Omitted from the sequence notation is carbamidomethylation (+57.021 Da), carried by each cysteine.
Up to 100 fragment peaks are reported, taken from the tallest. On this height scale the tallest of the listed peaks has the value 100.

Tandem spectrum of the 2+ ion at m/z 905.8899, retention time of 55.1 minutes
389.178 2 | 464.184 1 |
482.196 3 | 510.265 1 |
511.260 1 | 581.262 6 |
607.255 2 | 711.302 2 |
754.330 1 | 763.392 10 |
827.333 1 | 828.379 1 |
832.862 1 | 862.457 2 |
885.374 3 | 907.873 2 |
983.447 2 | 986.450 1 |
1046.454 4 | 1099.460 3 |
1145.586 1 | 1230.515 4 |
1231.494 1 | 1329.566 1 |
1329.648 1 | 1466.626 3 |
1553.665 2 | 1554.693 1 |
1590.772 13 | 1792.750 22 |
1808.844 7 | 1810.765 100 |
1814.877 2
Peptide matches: {"EQSHVMDVMEDSFTR": 0.99}
Mods: none | Chemical formula: C74H115N21O28S2 | Intensity explained: 64% | Backbone bonds with an ion: 9 of 14 | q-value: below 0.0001 | Protein: Clusterin (CLU, P17697) | Position in protein: 162-176 | Observed mass: 1809.765 Da
Matched peaks:
464.184: b4-H2O
482.196: b4
510.265: y4
581.262: b5
607.255: y10-NH3++
754.330: y6
827.333: b7
832.862: y14-NH3++
885.374: y7
1099.460: y9
1230.515: y10
1329.566: y11
1466.626: y12
1553.665: y13
1810.765: prec
Probably co-isolated: M[Oxidation]APYQGPDAVPGALDYK, 2+, precursor 904.92. Ions: y7 763.392, y8 862.457, b10 1046.454, y15 1590.772

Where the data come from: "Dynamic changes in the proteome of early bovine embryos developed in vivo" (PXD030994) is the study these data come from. Species sampled: Bos taurus. Embryo pools lysed, reduced, alkylated and Trypsin/LysC digested with PreOmics iST kit; one embryo-equivalent (~300 ng) on Aurora C18 nanoLC column, 120 min gradient, timsTOF Pro DDA-PASEF; spectral counting quantification. The proteins underwent trypsin digestion. The mass spectrometer used for acquisition was timsTOF Pro.